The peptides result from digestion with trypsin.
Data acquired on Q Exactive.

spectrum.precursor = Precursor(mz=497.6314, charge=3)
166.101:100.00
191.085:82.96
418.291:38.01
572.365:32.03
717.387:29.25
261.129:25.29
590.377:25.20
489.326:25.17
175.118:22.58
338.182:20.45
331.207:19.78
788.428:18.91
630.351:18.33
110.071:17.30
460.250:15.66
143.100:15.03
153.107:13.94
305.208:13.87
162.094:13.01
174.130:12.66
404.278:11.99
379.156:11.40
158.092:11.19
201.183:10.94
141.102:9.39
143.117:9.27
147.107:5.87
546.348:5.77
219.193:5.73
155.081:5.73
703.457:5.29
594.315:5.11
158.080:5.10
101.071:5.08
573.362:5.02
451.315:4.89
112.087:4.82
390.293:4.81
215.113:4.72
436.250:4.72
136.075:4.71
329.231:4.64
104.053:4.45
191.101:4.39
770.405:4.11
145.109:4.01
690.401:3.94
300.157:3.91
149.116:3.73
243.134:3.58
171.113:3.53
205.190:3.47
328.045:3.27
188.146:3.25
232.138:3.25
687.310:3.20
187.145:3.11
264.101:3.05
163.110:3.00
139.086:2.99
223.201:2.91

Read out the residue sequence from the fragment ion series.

The neutral mass calculated from the precursor m/z 497.6314 and charge 3+ is 1489.872 Da.

y series (read from the C-terminus; start 19.018, water plus a proton):
y1 175.118: +156.100 = R
y2 232.138: +57.020 = G
y3 331.207: +99.069 = V
y4 460.250: +129.043 = E
y6 630.351: +170.101 = maybe A + V, or G + L/I; order not shown
y7 717.387: +87.036 = S
y8 788.428: +71.041 = A
From the last y ion up to MH+: 702.45 = an unassigned stretch

b series (read from the N-terminus; start 1.007, a proton):
b1 418.291: +417.284 = L/I with the terminal +304.21
b2 489.326: +71.035 = A
b3 590.377: +101.051 = T
b4 703.457: +113.080 = L/I

Combined: [+304.2054]-LATLAS<170.101>EVGR. These steps give only the mass of each gap. Any L could be I.

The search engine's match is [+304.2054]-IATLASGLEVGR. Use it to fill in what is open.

- GL: calculated 170.106, observed 170.101
Its calculated mass is 1489.877 Da, and the precursor gives 1489.872.

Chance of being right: 0.99
Peak identities: 175.118 y1; 232.138 y2; 331.207 y3; 460.250 y4; 630.351 y6; 717.387 y7; 788.428 y8; 418.291 b1; 489.326 b2; 590.377 b3; 703.457 b4; 158.092 y1-NH3; 215.113 y2-NH3; 770.405 y8-H2O; 572.365 b3-H2O; 390.293 a1; 112.087 R-NH3 immonium; 305.208 intact tag